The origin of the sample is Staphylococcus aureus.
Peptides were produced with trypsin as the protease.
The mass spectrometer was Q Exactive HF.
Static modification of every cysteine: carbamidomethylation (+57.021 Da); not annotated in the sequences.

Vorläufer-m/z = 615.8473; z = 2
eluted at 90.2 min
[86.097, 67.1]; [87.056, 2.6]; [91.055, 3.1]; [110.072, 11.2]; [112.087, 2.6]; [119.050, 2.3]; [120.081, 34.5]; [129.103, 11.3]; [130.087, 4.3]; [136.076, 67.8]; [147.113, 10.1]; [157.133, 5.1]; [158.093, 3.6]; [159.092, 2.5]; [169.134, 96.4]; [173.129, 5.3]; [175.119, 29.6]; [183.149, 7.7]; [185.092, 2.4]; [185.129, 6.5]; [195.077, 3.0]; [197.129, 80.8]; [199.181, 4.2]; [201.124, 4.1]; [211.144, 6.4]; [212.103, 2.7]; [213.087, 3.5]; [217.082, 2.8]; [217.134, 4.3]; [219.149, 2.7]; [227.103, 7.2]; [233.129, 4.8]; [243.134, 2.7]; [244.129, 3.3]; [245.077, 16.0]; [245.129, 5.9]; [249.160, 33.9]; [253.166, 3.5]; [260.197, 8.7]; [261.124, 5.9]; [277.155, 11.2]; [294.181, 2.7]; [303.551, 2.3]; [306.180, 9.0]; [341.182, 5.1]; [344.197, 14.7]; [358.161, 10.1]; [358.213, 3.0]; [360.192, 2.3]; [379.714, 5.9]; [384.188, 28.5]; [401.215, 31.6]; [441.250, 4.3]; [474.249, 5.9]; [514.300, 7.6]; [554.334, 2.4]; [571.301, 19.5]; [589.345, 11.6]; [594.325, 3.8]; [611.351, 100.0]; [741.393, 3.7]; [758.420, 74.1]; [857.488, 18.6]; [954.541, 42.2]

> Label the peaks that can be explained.
175.119 [y1], 401.215 [y3], 514.300 [y4], 611.351 [y5], 306.180 [y5^2], 758.420 [y6], 379.714 [y6^2], 857.488 [y7], 954.541 [y8], 277.155 [b2], 158.093 [y1-NH3], 384.188 [y3-NH3], 594.325 [y5-NH3], 741.393 [y6-NH3], 249.160 [a2], 169.134 [int(PV-CO)], 183.149 [int(PI-CO)], 197.129 [int(PV)], 211.144 [int(PI)], 217.134 [int(FP-CO)], 227.103 [int(PE)], 233.129 [int(YP-CO)], 245.129 [int(FP)], 261.124 [int(YP)], 344.197 [int(PVF)], 358.213 [int(FPI)], 360.192 [int(YPV)], 441.250 [int(PVFP)], 554.334 [int(PVFPI)], 86.097 [immonium L/I], 112.087 [immonium R-NH3], 120.081 [immonium F], 136.076 [immonium Y]

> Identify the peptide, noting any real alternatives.
IYPVFPIPER, probability 99%

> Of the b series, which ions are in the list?
b2.

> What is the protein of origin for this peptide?
Esterase/lipase (mlhB_1, A0AAN2D6S3), residues 301 to 310 (other genes whose proteins hold it: 6).

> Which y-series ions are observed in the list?
y1, y3, y4, y5, y6, y7 and y8.

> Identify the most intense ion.
That's y5 at m/z 611.351, in other words the last 5 residues (PIPER), charge 1+.